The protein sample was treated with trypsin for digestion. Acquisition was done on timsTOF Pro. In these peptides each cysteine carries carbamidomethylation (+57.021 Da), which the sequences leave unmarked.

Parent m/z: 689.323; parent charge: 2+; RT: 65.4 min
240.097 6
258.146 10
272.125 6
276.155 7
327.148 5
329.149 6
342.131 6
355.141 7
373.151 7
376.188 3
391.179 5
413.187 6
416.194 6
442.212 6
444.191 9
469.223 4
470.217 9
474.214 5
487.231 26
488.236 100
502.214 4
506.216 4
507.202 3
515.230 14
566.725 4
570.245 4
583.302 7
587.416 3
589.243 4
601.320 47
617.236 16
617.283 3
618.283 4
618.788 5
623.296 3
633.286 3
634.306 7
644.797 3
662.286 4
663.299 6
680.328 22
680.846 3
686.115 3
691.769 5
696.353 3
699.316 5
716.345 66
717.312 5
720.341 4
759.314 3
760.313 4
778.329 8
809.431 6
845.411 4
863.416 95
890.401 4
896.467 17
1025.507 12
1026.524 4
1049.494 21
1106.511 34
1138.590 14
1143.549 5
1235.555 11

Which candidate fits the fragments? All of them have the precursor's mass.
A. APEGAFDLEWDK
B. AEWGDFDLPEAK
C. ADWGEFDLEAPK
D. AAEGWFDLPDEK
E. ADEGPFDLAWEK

Choose D, AAEGWFDLPDEK. Matched b and y ion counts: 0 for A, 1 for B, 1 for C, 15 for D and 1 for E.

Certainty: firm, 99%
Fragment annotation:
y2 276.16
y3 391.18
y4 488.24
y5 601.32
y6 716.35
y7 863.42
y8 1049.49
y9 1106.51
y10 1235.56
y10(2+) 618.28
b3 272.13
b4 329.15
b5 515.23
b6 662.29
b8 890.40
y2-H2O 258.15
y4-H2O 470.22
y5-H2O 583.30
y6-NH3 699.32
y7-H2O 845.41
y11-H2O(2+) 644.80
b7-H2O 759.31
a5 487.23
int PDE 342.13
int EGW-H2O 355.14
int EGW 373.15
int FDL 376.19
int AEGW 444.19
y10(2+) M+1 618.79